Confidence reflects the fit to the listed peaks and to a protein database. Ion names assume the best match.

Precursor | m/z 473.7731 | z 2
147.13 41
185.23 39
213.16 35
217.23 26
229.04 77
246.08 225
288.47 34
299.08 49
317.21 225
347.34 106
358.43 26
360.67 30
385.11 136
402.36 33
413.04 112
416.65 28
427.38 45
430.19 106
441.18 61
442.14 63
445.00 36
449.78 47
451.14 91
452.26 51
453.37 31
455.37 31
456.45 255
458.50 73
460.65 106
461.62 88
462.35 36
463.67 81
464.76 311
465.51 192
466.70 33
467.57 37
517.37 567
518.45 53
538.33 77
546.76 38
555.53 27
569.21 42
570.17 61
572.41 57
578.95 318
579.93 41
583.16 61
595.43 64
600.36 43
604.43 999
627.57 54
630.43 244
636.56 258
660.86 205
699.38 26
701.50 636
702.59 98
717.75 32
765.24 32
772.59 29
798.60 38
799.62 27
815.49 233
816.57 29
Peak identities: 147.13 is y1, 246.08 is b2, 299.08 is b3-H2O, 317.21 is b3, 347.34 is y3, 430.19 is b4, 464.76 is precursor-H2O++, 517.37 is y5, 518.45 is y5 isotope, 600.36 is b6, 630.43 is y6, 701.50 is y7, 702.59 is y7 isotope, 798.60 is y8-NH3, 815.49 is y8, 816.57 is y8 isotope
Top hit: MNALGITVK
Reliability: 99%
Alternatives: none found
PTMs: none | Molecular formula: C41H75N11O12S | Monoisotopic mass: 945.5317 Da | Matched intensity: 41% | Cleavages seen: 6 of 8 | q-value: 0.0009 | Stretches of unproven order: G5-I6, T7-V8

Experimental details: The study covers Bathymodiolus thermophilus and Bathymodiolus azoricus. Proteins were subjected to digestion with trypsin. Fragments were measured at unit resolution, so match them within 0.5 m/z.